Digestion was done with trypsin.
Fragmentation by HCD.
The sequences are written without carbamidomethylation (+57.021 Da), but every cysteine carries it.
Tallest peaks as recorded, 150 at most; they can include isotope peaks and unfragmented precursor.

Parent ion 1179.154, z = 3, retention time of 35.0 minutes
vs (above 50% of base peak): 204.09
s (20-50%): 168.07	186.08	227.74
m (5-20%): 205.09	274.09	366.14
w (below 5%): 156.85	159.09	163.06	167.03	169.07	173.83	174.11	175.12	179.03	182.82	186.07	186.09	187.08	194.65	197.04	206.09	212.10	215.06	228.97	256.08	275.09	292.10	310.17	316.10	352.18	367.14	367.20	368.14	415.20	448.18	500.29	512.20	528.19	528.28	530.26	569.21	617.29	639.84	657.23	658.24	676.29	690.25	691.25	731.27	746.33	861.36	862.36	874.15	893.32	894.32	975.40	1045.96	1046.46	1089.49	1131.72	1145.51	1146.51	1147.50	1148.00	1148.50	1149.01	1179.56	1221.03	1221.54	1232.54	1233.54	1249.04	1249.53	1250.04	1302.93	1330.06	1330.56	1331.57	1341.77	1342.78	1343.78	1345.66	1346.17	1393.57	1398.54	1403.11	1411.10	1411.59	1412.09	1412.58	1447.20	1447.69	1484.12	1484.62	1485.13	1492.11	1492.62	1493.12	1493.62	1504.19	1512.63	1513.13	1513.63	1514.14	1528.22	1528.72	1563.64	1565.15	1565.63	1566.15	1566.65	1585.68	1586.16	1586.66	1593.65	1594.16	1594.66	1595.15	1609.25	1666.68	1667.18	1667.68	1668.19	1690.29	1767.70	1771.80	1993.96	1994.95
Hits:
1) LDWLGNCSGLNDESYGYK, glycosylated (about 1445 Da of glycan, composition uncertain) (very likely, 90%)
Fragment annotation: 159.09: imm. W | 168.07: HexNAc-2H2O | 169.07: HexNAc-2H2O isotope | 186.08: HexNAc-H2O | 187.08: HexNAc-H2O isotope | 204.09: HexNAc | 205.09: HexNAc isotope | 366.14: HexHexNAc | 367.14: HexHexNAc isotope | 367.20: y3 | 368.14: HexHexNAc 2nd isotope | 415.20: b3 | 512.20: HexHexNAcFuc | 528.19: Hex2HexNAc | 617.29: y5 | 746.33: y6 | 975.40: y8 | 1145.51: y10 | 1146.51: y10 isotope | 1147.50: Y1^2 | 1148.00: Y1^2 isotope | 1148.50: Y1^2 2nd isotope | 1149.01: Y1^2 3rd isotope | 1232.54: y11 | 1233.54: y11 isotope | 1249.04: Y2^2 | 1249.53: Y2^2 isotope | 1250.04: Y2^2 2nd isotope | 1330.06: Y3^2 | 1330.56: Y3^2 isotope | 1411.10: Y4^2 | 1492.11: Y5^2 | 1492.62: Y5^2 isotope | 1493.12: Y5^2 2nd isotope | 1493.62: Y5^2 3rd isotope | 1563.64: y14